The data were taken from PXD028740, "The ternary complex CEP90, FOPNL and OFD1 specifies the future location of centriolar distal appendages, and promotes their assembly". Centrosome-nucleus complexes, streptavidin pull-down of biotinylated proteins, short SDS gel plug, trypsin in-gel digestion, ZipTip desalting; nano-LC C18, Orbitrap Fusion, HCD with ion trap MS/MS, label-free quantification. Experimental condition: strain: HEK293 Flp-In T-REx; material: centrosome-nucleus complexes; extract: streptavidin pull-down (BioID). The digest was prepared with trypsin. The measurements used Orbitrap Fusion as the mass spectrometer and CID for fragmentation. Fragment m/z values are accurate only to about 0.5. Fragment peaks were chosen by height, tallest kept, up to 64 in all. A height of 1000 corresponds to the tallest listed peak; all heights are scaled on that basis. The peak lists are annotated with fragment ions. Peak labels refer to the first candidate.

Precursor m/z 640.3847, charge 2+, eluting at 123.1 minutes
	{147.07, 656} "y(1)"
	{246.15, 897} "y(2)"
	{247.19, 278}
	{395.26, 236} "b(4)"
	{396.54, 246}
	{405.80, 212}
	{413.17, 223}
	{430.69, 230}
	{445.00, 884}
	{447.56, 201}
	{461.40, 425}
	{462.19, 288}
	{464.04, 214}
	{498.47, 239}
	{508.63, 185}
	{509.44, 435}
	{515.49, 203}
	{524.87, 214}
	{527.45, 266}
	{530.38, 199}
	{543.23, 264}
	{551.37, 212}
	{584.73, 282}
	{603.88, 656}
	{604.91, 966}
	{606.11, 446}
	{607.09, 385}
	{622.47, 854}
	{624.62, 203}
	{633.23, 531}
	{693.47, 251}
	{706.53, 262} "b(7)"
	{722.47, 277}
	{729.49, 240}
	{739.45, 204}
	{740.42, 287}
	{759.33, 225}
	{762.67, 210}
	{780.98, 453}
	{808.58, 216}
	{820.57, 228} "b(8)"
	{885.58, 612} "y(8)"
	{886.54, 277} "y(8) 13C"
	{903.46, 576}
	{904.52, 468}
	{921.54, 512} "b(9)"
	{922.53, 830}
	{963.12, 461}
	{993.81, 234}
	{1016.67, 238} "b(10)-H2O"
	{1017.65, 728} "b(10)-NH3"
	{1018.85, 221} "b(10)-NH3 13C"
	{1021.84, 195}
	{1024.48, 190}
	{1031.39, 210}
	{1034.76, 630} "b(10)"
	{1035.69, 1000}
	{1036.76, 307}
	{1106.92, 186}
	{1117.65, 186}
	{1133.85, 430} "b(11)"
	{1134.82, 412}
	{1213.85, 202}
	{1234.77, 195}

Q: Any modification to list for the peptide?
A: No modification to report.

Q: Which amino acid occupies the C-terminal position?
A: Glutamine, Q.

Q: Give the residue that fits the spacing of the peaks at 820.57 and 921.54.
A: The spacing of 100.97 matches threonine (T), whose residue mass is 101.05.

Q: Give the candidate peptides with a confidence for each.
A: APLIPTLNTIVQ, very strong

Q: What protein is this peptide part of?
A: Transmembrane protein 209 (TMEM209, Q96SK2), residues 388 to 399.

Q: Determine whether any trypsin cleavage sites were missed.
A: None.

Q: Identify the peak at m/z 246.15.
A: mz=246.15; ion=y(2); description=the last 2 residues (VQ), charge 1+

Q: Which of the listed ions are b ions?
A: b4, b7, b8, b9, b10 and b11.